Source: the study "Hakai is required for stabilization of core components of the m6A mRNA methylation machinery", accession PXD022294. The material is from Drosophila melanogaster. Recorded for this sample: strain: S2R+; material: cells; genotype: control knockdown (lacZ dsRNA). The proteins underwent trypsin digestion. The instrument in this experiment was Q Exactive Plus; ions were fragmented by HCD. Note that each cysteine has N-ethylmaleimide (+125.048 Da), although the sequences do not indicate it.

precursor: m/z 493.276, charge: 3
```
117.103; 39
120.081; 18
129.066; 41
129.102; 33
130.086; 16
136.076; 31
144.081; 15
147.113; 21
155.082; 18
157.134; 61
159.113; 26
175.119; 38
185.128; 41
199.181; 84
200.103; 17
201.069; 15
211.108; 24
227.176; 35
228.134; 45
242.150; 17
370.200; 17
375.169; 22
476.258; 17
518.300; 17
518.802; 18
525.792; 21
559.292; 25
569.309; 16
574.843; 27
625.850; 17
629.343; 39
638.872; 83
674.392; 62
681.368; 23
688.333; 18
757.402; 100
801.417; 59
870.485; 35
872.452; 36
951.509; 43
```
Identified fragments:
147.113 → y1+ +K
951.509 → y7+
476.258 → y7++
525.792 → y8++ +V
569.309 → y9++ +S
625.850 → y10++ +L
228.134 → b2+ +VQ
129.102 → y1-H2O+
130.086 → y1-NH3+
681.368 → y11-NH3++
211.108 → b2-NH3+
Possible identities:
#1 VQLSVCVNHIIK 90%
Mods: only the fixed ones; Matched intensity: 21%; Bond coverage: 5 of 11